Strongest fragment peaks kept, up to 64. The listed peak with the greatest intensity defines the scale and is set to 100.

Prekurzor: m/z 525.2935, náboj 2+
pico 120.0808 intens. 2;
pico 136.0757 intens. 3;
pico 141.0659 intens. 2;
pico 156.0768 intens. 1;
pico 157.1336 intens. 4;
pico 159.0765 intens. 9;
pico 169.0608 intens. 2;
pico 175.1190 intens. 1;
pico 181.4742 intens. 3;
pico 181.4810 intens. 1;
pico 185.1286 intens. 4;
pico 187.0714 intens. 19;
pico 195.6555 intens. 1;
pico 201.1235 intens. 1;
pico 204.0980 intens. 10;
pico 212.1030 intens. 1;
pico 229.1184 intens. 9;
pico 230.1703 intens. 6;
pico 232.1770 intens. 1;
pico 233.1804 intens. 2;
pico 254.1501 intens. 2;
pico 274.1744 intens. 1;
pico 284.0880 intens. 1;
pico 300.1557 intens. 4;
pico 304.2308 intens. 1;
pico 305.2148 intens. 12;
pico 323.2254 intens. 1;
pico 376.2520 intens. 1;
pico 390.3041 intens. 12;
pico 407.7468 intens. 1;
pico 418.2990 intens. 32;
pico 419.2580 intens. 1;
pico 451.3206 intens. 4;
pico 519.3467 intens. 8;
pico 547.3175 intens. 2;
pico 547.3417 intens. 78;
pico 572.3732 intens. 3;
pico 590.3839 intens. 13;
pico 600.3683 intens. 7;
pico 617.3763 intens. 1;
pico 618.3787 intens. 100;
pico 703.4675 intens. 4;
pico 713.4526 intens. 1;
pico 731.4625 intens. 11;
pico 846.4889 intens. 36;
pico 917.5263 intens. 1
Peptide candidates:
#1 (+304.21)-LEALDAN: 98%
Mods: a TMTpro tag on the N-terminus | Formula: C39[13C]7H77N9[15N]2O16 | Mass error: -0.1 ppm | Share of listed intensity explained: 87% | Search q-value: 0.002 | Precursor neutral mass: 1048.572 Da | Termini: one end was not made by the enzyme
Fragment ions: 157.1336 int(AL-CO) | 185.1286 int(AL) | 187.0714 y2-NH3 | 201.1235 int(LD-CO) | 204.0980 y2 | 229.1184 int(LD) | 300.1557 int(ALD) | 305.2148 whole tag | 390.3041 a1 | 418.2990 b1 | 519.3467 a2 | 547.3417 b2 | 590.3839 a3 | 600.3683 b3-H2O | 618.3787 b3 | 703.4675 a4 | 713.4526 b4-H2O | 731.4625 b4 | 846.4889 b5 | 917.5263 b6

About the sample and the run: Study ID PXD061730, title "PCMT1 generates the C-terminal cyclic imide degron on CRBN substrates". Species in the dataset: Homo sapiens and Mus musculus. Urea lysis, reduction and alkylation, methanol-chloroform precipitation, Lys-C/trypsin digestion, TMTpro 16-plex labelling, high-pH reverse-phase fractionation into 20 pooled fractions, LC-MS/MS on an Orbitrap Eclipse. Sample details: run type: fraction series; material: hippocampus; tmt channels: wild type and Crbn knockout mice (4 each); fraction: 14. Proteins were cut into peptides with trypsin. Spectra were recorded on Orbitrap Eclipse using HCD fragmentation.